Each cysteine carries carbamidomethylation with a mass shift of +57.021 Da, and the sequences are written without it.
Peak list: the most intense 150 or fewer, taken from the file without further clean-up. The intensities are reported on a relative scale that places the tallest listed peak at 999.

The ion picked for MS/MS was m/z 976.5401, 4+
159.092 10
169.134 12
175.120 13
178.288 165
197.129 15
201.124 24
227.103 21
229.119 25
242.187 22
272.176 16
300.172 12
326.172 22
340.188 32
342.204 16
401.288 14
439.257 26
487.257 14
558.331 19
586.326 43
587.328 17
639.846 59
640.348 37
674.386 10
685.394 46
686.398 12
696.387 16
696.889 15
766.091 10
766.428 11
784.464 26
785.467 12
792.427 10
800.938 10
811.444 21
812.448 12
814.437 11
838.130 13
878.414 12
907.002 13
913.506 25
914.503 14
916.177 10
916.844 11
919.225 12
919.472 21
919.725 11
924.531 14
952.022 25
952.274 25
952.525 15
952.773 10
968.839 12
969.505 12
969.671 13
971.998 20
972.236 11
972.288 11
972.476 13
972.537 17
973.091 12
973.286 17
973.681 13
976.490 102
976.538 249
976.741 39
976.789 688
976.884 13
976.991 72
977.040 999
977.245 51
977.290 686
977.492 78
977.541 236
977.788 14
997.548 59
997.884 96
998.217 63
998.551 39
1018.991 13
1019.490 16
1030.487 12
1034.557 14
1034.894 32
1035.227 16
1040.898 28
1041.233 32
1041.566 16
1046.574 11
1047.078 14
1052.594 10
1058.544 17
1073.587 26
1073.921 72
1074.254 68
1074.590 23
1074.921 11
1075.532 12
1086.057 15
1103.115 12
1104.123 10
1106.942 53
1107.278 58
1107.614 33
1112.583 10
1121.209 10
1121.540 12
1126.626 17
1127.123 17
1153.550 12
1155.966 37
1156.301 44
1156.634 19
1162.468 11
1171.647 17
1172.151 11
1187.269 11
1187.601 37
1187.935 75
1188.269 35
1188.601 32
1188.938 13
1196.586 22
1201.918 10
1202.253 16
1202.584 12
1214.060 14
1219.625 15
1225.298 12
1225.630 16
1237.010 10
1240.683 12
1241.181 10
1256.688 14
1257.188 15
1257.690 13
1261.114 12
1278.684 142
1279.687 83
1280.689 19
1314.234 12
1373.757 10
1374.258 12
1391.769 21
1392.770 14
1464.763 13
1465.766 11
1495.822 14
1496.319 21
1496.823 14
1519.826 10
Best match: VPELFVVEPFPAVHHLVSTITAQLPEQLHASDLLR
Estimated confidence: confident, 99%
Modifications: none; Molecular formula: C181H284N46O50; Calculated mass: 3902.1094 Da; Precursor mass error: +5.6 ppm; Intensity explained: 65%; Protein's organism: Escherichia coli
Annotated peaks:
  169.134 a2
  175.120 y1
  197.129 b2
  326.172 b3
  340.188 PEL internal
  342.204 DLL internal
  401.288 y3
  439.257 b4
  487.257 PELF internal
  558.331 a5
  586.326 b5
  587.328 b5 iso1
  639.846 y11^2
  640.348 y11^2 iso1
  674.386 y6
  685.394 b6
  686.398 b6 iso1
  696.387 y12^2
  696.889 y12^2 iso1
  784.464 b7
  785.467 b7 iso1
  811.444 y7
  812.448 y7 iso1
  838.130 b23^3
  913.506 b8
  914.503 b8 iso1
  916.177 y25^3
  924.531 y8
  972.288 parent-NH3^4
  972.537 parent-NH3^4 iso1
  976.538 parent^4
  976.789 parent^4 iso1
  977.040 parent^4 iso2
  977.290 parent^4 iso3
  997.548 y27^3
  997.884 y27^3 iso1
  998.217 y27^3 iso2
  998.551 y27^3 iso3
  1046.574 y19^2
  1047.078 y19^2 iso1
  1052.594 y9
  1073.587 y29^3
  1073.921 y29^3 iso1
  1074.254 y29^3 iso2
  1074.590 y29^3 iso3
  1103.115 y20^2
  1171.647 y21^2
  1172.151 y21^2 iso1
  1256.688 b23^2
  1257.188 b23^2 iso1
  1257.690 b23^2 iso2
  1278.684 y11
  1279.687 y11 iso1
  1280.689 y11 iso2
  1373.757 y25^2
  1374.258 y25^2 iso1
  1391.769 y12
  1392.770 y12 iso1
  1495.822 y27^2
  1496.319 y27^2 iso1
  1496.823 y27^2 iso2
  1519.826 y13

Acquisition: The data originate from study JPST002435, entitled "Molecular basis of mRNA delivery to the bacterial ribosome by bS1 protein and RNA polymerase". Source species: Escherichia coli. The sample: fraction: peptide SEC fraction 5. Enzyme used for proteolysis: trypsin. Instrument used: Orbitrap Fusion Lumos. Fragmentation used: HCD.